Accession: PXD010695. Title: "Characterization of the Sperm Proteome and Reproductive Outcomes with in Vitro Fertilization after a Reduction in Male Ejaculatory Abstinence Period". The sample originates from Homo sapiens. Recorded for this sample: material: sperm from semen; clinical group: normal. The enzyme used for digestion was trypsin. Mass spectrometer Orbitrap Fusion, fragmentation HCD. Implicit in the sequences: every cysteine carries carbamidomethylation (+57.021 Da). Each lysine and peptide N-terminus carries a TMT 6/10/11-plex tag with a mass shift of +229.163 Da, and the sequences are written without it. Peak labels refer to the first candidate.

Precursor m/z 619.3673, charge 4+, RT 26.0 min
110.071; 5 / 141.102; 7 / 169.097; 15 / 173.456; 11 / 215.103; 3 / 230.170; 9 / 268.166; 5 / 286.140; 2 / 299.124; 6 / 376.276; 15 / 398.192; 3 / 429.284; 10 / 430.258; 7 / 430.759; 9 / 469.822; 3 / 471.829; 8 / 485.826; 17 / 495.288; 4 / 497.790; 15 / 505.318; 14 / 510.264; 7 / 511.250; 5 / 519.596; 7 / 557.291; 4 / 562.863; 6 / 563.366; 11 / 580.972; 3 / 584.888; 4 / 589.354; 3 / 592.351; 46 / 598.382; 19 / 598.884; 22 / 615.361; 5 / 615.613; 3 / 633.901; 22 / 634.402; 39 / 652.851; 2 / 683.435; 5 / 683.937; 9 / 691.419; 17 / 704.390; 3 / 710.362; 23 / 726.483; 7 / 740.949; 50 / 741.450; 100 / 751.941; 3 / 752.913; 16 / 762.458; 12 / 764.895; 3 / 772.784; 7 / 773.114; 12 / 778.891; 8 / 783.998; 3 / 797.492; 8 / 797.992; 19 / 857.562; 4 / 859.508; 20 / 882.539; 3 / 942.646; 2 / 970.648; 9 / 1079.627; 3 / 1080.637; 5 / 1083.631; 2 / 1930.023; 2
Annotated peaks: cleaved tag (230.170), internal LPG (268.166), y1 (376.276), b4^2+ (429.284), y6^2+ (430.258), b5^2+ (485.826), y2 (505.318), b7^2+ (562.863), y3 (592.351), b8^2+ (598.382), b8^2+ iso1 (598.884), b9^2+ (633.901), b10^2+ (683.435), y4 (691.419), y12^2+ (704.390), b11^2+ (751.941), y13^2+ (752.913), y5 (762.458), b4 (857.562), y6 (859.508), a5 (942.646), b5 (970.648)
Best match: KGVNLPGAAVDLPAVSEK plus a sodium ion in place of a proton (+21.982 Da), site not determined
Conf.: strong